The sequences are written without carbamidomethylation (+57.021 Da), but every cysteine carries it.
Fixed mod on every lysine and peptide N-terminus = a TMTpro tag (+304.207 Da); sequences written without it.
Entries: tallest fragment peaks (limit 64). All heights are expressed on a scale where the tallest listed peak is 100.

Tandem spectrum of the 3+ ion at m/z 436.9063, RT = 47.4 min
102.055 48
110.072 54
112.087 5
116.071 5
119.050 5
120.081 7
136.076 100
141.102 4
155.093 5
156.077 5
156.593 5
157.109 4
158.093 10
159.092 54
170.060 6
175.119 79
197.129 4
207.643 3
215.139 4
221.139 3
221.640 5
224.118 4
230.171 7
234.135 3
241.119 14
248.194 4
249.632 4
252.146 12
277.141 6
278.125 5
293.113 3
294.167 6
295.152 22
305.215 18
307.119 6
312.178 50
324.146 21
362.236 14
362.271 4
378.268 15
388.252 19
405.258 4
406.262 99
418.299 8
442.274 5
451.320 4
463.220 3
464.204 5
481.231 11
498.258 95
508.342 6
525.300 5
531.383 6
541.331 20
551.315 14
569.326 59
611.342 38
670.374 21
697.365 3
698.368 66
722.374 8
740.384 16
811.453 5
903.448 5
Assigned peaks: 175.119 -> y1, 312.178 -> y2, 156.593 -> y2++, 498.258 -> y3, 249.632 -> y3++, 611.342 -> y4, 740.384 -> y5, 903.448 -> y6, 406.262 -> b1, 569.326 -> b2, 698.368 -> b3, 811.453 -> b4, 157.109 -> y1-H2O, 158.093 -> y1-NH3, 294.167 -> y2-H2O, 295.152 -> y2-NH3, 481.231 -> y3-NH3, 241.119 -> y3-NH3++, 722.374 -> y5-H2O, 551.315 -> b2-H2O, 378.268 -> a1, 541.331 -> a2, 670.374 -> a3, 293.113 -> int. YE, 324.146 -> int. WH, 102.055 -> imm(E), 110.072 -> imm(H), 112.087 -> imm(R-NH3), 136.076 -> imm(Y), 159.092 -> imm(W), 305.215 -> intact tag
Peptide call: TYEIWHR - firm
PTMs: only the fixed ones
Molecular formula: C55[13C]7H90N14[15N]2O15
Calculated mass: 1307.6947 Da
Precursor error: +1.8 ppm
Share of listed intensity explained: 84%
Cleavages seen: 6 of 6
Protein match: Chromodomain-helicase-DNA-binding protein 4 (CHD4, Q14839)
Precursor neutral mass: 1307.697 Da

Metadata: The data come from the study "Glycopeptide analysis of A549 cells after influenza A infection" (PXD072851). Cells lysed in strong lysis buffer, trypsin digestion, TMT labelling, glycopeptide enrichment with phenylboronic acid beads (glyco proteome), off-line pre-fractionation, nano-LC-MS/MS on Orbitrap (Q Exactive Plus / Exploris 480). Recorded for this sample: organism: Homo sapiens; influenza A virus; strain: A549; material: cells; fraction: F13. The proteins had been digested by trypsin. Fragmentation = HCD.